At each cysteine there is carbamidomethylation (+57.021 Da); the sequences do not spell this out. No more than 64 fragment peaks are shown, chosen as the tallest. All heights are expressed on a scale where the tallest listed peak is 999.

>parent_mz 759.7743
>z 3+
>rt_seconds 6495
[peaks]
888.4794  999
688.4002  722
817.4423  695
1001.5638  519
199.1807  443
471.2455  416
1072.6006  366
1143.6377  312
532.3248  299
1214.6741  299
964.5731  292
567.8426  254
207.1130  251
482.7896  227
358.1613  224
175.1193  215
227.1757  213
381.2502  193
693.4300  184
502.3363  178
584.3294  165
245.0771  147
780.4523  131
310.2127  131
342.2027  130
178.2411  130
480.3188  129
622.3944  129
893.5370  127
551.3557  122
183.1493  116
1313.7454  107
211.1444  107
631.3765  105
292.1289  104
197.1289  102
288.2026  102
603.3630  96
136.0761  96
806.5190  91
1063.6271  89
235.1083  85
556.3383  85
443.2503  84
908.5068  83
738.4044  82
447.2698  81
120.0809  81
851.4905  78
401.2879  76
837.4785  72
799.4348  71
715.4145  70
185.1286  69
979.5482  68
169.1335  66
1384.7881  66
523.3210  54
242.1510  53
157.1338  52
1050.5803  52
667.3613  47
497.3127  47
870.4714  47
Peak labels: internal LA-CO 157.1338; internal PV-CO 169.1335; y1 175.1193; internal IP-CO 183.1493; internal LA 185.1286; internal PV 197.1289; a2 199.1807; internal IP 211.1444; b2 227.1757; internal AVA 242.1510; internal DE 245.0771; y2 288.2026; internal IPV 310.2127; b3 342.2027; internal IDE 358.1613; internal PVLA 381.2502; y3 401.2879; a4 443.2503; b4 471.2455; internal PVLAV 480.3188; y4 502.3363; internal PVLAVA 551.3557; a5 556.3383; b5 584.3294; y5 631.3765; y6 688.4002; b7 780.4523; y7-H2O 799.4348; y7 817.4423; y8-H2O 870.4714; y8 888.4794; b8 893.5370; b9 964.5731; y9 1001.5638; y10 1072.6006; y11 1143.6377; y12 1214.6741; y13 1313.7454; y14 1384.7881
Call: LIDEIPVLAVAAALAEGETLIR
How sure: 99%
Modifications: none | Precursor error: +0.8 ppm | Intensity explained: 75% | Cleavages seen: 19 of 21 | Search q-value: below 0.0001 | Observed mass: 2276.301 Da | Order taken from the database: P6-V7

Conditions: The sample was sourced from Moorella thermoacetica ATCC 39073. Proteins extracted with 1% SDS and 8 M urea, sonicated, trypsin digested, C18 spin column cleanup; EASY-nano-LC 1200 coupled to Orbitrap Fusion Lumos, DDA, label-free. Recorded for this sample: strain: ATCC 39073. The protease used was trypsin. Mass spectrometer Orbitrap Fusion Lumos, fragmentation HCD.